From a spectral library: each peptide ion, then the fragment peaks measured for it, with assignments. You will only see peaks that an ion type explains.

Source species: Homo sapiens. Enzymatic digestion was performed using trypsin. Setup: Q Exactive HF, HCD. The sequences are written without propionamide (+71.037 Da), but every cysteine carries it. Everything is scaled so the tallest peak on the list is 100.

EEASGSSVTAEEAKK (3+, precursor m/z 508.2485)
776.414|100 "y7"
129.103|68 "y1-H2O"
147.113|48 "y1"
597.305|40 "y12++"
675.367|38 "y6"
130.086|34 "y1-NH3"
553.788|31 "y11++"
241.083|30 "b2-H2O"
875.485|25 "y8"
231.098|19 "a2"
962.512|18 "y9"
131.082|16 "int(AS-CO)"
259.093|15 "b2"
604.324|13 "y5"
632.820|12 "y13++"
312.119|12 "b3-H2O"
145.061|11 "int(SG)"
159.077|11 "int(AS)"
588.299|10 "y12-H2O++"
Probability: 0.99

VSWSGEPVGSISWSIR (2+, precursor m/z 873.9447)
1101.608|100 "y10"
159.092|27 "W immonium"
905.485|23 "y8"
1287.677|19 "y12"
1374.710|17 "y13"
175.119|9 "y1"
355.177|7 "b3-H2O"
648.351|7 "y5"
1230.647|6 "y11"
848.462|5 "y7"
1004.553|5 "y9"
551.310|5 "y10++"
1084.597|4 "y10-NH3"
159.113|4 "a2"
169.133|4 "int(PV-CO)"
628.271|4 "b6-H2O"
187.105|4 "b2"
197.129|4 "int(PV)"
375.237|4 "y3"
761.445|4 "y6"
Probability: 0.99

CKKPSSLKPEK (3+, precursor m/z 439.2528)
129.102|100 "y1-H2O"
147.113|45 "y1"
130.087|25 "y1-NH3"
373.211|16 "y3"
433.582|16 "parent-NH3+++"
433.256|12 "parent-H2O+++"
102.055|8 "E immonium"
585.324|7 "b10++"
303.149|5 "b2"
507.305|5 "y9++"
147.059|5 "a1"
443.257|5 "y8++"
885.505|5 "y8"
501.310|5 "y4"
258.149|4 "y2-H2O"
Probability: 0.99